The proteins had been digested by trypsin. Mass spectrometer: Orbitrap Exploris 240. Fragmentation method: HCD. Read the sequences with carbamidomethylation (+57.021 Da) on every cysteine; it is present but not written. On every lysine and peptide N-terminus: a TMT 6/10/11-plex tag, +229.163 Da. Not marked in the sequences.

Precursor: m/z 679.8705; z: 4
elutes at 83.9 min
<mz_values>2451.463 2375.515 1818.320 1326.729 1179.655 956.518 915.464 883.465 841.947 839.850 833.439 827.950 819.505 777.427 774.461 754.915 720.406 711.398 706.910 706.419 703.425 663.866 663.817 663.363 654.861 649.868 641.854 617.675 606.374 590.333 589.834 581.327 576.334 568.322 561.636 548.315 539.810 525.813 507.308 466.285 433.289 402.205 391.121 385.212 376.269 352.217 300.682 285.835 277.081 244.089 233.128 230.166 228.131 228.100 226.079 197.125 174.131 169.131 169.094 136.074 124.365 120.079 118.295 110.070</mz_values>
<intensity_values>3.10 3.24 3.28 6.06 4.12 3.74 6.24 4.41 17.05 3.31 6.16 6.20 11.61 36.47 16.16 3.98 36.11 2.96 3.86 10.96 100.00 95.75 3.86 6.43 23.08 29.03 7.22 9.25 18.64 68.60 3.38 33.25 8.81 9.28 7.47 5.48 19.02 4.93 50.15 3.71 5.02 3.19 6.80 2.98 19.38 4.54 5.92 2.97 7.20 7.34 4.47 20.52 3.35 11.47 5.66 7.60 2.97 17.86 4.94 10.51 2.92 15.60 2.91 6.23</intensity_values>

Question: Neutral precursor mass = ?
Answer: In daltons, 2715.453, from (m/z − 1.00728) × 4.

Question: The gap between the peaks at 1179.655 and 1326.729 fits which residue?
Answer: The gap comes to 147.074. The residue that fits is phenylalanine (F), residue mass 147.068.

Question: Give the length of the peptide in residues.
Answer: 18 amino acid residues.

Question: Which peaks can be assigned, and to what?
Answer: {"120.079": "imm F", "169.094": "internal AP", "169.131": "internal PV-CO", "197.125": "internal PV", "226.079": "internal NE-H2O", "228.131": "internal LN", "230.166": "cleaved tag", "244.089": "internal NE", "277.081": "internal EM(ox)", "352.217": "y4^2+", "376.269": "y1", "391.121": "internal NEM(ox)", "466.285": "b5-H2O^2+", "507.308": "y2", "539.810": "b6^2+", "581.327": "b7-H2O^2+", "590.333": "b7^2+", "606.374": "y3", "654.861": "b8-H2O^2+", "663.866": "b8^2+", "703.425": "y4", "711.398": "b9-H2O^2+", "720.406": "b9^2+", "774.461": "y5", "777.427": "b10^2+", "833.439": "b11-NH3^2+", "841.947": "b11^2+", "915.464": "b12^2+", "1179.655": "b7", "1326.729": "b8"}

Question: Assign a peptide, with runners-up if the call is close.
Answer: KAGFSETFLNEM(ox)IAPVMK (almost certain)

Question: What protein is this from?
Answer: Prenylcysteine oxidase 1 (Pcyox1, Q9CQF9), residues 205 to 222.